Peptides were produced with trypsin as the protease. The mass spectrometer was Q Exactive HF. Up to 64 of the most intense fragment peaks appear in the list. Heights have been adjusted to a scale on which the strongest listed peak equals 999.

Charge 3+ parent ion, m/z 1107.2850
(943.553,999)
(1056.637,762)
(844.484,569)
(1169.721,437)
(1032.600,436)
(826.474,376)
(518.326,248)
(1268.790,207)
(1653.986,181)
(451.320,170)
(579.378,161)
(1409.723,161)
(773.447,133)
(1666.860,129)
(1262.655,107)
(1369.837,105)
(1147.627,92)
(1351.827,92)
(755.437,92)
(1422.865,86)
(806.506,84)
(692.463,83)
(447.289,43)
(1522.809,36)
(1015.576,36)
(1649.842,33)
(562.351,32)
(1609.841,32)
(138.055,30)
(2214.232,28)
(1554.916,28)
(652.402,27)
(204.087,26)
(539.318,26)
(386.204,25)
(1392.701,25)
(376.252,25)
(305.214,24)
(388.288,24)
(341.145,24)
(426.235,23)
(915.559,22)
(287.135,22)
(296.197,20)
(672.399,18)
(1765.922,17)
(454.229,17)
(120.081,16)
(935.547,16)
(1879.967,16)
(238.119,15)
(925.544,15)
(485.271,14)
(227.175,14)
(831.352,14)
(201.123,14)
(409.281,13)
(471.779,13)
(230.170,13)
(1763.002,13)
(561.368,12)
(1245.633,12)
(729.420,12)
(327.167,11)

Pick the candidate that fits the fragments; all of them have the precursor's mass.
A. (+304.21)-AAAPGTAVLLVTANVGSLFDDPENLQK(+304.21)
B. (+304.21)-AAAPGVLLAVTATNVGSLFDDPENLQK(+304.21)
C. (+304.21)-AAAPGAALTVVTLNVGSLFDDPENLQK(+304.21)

Option: A; peptide: (+304.21)-AAAPGTAVLLVTANVGSLFDDPENLQK(+304.21). The counts of b and y ions that match are 27 for A, 21 for B and 20 for C.

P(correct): 0.99
Fragment ions: 451.320 = y1; 579.378 = y2; 692.463 = y3; 806.506 = y4; 935.547 = y5; 1032.600 = y6; 1147.627 = y7; 1262.655 = y8; 1409.723 = y9; 1522.809 = y10; 1609.841 = y11; 1666.860 = y12; 1765.922 = y13; 1879.967 = y14; 376.252 = b1; 447.289 = b2; 518.326 = b3; 672.399 = b5; 773.447 = b6; 844.484 = b7; 943.553 = b8; 1056.637 = b9; 1169.721 = b10; 1268.790 = b11; 1369.837 = b12; 1554.916 = b14; 1653.986 = b15; 561.368 = y2-18; 562.351 = y2-17; 1015.576 = y6-17; 1245.633 = y8-17; 1392.701 = y9-17; 1649.842 = y12-17; 755.437 = b6-18; 826.474 = b7-18; 925.544 = b8-18; 1351.827 = b12-18; 1422.865 = b13-18; 915.559 = a8; 201.123 = internal VT; 227.175 = internal LL; 287.135 = internal TAN; 327.167 = internal APGT; 341.145 = internal PEN; 386.204 = internal VTAN; 426.235 = internal PGTAV; 454.229 = internal PENL; 539.318 = internal PGTAVL; 120.081 = immonium F; 305.214 = whole tag